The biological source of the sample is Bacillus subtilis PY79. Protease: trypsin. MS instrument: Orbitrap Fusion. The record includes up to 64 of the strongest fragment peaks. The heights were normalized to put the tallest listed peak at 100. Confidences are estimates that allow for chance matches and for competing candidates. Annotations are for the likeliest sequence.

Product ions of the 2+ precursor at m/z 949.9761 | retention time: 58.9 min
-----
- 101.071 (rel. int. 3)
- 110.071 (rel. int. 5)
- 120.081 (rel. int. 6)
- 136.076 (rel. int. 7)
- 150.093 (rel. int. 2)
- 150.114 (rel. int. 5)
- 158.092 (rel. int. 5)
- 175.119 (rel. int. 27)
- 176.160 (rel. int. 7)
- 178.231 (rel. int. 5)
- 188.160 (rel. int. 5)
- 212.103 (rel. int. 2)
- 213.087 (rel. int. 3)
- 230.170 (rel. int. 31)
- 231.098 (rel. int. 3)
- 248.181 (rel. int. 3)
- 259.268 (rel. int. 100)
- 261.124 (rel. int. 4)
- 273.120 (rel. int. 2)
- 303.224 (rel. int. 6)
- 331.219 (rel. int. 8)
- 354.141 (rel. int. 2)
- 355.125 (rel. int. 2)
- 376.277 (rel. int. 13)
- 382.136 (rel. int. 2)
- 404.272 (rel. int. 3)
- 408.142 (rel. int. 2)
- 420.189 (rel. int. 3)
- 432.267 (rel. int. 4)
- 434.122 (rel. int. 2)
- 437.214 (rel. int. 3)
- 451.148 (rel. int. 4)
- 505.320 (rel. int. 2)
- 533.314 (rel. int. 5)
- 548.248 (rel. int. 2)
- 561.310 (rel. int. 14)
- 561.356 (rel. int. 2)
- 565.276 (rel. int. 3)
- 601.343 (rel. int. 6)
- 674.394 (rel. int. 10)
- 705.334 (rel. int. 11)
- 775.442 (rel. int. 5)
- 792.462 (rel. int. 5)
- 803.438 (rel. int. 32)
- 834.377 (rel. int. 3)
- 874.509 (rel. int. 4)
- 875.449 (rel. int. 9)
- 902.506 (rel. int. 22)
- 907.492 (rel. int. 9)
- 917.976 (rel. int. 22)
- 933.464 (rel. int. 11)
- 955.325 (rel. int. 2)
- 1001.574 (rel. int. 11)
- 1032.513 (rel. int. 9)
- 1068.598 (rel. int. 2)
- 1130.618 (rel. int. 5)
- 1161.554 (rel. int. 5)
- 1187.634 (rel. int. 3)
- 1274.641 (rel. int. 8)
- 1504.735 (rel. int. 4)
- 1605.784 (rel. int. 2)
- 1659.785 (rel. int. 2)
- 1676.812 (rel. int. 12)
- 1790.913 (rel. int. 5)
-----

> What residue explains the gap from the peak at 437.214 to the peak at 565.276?
Gap: 128.062 | Match: glutamine (Q) | Residue mass: 128.059

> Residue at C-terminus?
It is arginine (R).

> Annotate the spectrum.
y1 +R at 175.119, y3 +FD at 437.214, y4 +Q at 565.276, b1 +(+229.16)-T at 331.219, b2 +T at 432.267, b3 +E at 561.310, b4 +L at 674.394, b5 +E at 803.438, b6 +V at 902.506, b7 +V at 1001.574, b8 +E at 1130.618, b9 +G at 1187.634, y1-17 at 158.092, y2-17 at 273.120, y3-17 at 420.189, y4-17 at 548.248, y6-64 at 705.334, y7-64 at 834.377, y9-64 at 1032.513, y10-64 at 1161.554, y11-64 at 1274.641, y13-64 at 1504.735, a1 at 303.224, a2 at 404.272, a3 at 533.314, a5 at 775.442, a6 at 874.509, precursor-64^2 at 917.976, Imm-Q at 101.071, Imm-F at 120.081, tag ion at 230.170

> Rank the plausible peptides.
(+229.16)-TTELEVVEGM(+15.99)QFDR (prob. 0.99)